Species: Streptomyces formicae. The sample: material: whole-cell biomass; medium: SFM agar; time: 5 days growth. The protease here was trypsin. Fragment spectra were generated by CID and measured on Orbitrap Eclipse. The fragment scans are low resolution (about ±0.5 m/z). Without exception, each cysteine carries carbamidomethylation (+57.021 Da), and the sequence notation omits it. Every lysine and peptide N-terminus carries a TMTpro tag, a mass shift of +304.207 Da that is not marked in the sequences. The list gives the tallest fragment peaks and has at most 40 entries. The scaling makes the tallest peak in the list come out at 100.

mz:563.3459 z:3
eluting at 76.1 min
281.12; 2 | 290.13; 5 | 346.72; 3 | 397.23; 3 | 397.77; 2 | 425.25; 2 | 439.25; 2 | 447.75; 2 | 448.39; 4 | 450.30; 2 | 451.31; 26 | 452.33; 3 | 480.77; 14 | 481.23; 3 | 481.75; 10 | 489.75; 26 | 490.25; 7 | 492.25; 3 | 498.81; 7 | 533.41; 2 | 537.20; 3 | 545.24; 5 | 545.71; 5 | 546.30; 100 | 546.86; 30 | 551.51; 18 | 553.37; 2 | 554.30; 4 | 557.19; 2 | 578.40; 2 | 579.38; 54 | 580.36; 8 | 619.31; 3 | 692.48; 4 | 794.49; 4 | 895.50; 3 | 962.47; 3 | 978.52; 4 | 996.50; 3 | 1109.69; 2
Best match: QTFLTTLQK (confidence 99%)
Modified residues: only the fixed ones; Calculated mass: 1687.0166 Da; Intensity explained: 65%; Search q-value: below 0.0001; Precursor neutral mass: 1687.016 Da
Peak identities: 346.72 is y3^2+ | 397.23 is y4^2+ | 447.75 is y5^2+ | 451.31 is y1 | 452.33 is y1 isotope | 489.75 is b6-H2O^2+ | 498.81 is b6^2+ | 546.30 is b7-H2O^2+ | 579.38 is y2 | 580.36 is y2 isotope | 692.48 is y3 | 794.49 is b4 | 895.50 is b5 | 978.52 is b6-H2O | 996.50 is b6 | 1109.69 is b7